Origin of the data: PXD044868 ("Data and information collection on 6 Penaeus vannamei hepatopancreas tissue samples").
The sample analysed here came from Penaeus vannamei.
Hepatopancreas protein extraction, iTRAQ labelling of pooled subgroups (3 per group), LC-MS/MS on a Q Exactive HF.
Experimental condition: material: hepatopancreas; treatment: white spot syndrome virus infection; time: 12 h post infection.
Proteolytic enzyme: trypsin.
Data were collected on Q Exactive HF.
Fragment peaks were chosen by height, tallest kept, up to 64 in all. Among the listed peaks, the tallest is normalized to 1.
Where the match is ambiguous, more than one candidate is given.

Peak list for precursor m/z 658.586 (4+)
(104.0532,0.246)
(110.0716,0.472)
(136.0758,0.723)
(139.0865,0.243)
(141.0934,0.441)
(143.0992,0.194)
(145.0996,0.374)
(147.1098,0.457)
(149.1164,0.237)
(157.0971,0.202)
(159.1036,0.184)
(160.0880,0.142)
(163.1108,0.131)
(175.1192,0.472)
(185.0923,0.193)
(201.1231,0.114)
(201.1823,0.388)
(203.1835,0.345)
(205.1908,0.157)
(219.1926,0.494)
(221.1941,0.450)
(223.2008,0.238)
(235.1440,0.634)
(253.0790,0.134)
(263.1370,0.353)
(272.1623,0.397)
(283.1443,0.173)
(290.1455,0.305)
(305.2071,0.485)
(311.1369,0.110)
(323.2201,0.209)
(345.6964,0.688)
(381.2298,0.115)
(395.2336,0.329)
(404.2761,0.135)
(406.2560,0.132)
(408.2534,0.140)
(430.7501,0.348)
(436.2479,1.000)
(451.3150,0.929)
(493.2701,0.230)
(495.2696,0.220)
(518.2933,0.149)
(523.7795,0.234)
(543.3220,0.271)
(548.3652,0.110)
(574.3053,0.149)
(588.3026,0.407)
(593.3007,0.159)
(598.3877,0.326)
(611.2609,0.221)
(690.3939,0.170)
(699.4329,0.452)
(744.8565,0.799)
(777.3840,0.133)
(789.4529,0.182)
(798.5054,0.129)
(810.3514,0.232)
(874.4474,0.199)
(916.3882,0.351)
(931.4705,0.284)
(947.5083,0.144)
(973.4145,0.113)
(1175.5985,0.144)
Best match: (itraq8)-PRPGTC(cam)PDTSDVIGPC(cam)VITER
Est. probability: 0.90
Other contenders: nothing close
Calculated mass: 2630.3099 Da
Share of listed intensity explained: 11%
Bonds covered: 7 of 20
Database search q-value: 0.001
Observed mass: 2630.315 Da
Order taken from the database: P1-D8, T9-D11, V12-I13, C16-V17, I18-E20
Annotation:
(104.0532,0.246) = ?
(110.0716,0.472) = ?
(136.0758,0.723) = ?
(139.0865,0.243) = ?
(141.0934,0.441) = ?
(143.0992,0.194) = ?
(145.0996,0.374) = ?
(147.1098,0.457) = ?
(149.1164,0.237) = ?
(157.0971,0.202) = ?
(159.1036,0.184) = ?
(160.0880,0.142) = ?
(163.1108,0.131) = ?
(175.1192,0.472) = y1
(185.0923,0.193) = ?
(201.1231,0.114) = ?
(201.1823,0.388) = ?
(203.1835,0.345) = ?
(205.1908,0.157) = ?
(219.1926,0.494) = ?
(221.1941,0.450) = ?
(223.2008,0.238) = ?
(235.1440,0.634) = ?
(253.0790,0.134) = ?
(263.1370,0.353) = ?
(272.1623,0.397) = ?
(283.1443,0.173) = ?
(290.1455,0.305) = ?
(305.2071,0.485) = ?
(311.1369,0.110) = ?
(323.2201,0.209) = ?
(345.6964,0.688) = ?
(381.2298,0.115) = ?
(395.2336,0.329) = ?
(404.2761,0.135) = ?
(406.2560,0.132) = ?
(408.2534,0.140) = ?
(430.7501,0.348) = ?
(436.2479,1.000) = ?
(451.3150,0.929) = ?
(493.2701,0.230) = ?
(495.2696,0.220) = ?
(518.2933,0.149) = y4
(523.7795,0.234) = ?
(543.3220,0.271) = ?
(548.3652,0.110) = ?
(574.3053,0.149) = ?
(588.3026,0.407) = ?
(593.3007,0.159) = b8(2+)
(598.3877,0.326) = ?
(611.2609,0.221) = ?
(690.3939,0.170) = ?
(699.4329,0.452) = ?
(744.8565,0.799) = b11(2+)
(777.3840,0.133) = y6
(789.4529,0.182) = ?
(798.5054,0.129) = ?
(810.3514,0.232) = ?
(874.4474,0.199) = y7
(916.3882,0.351) = ?
(931.4705,0.284) = y8
(947.5083,0.144) = ?
(973.4145,0.113) = ?
(1175.5985,0.144) = ?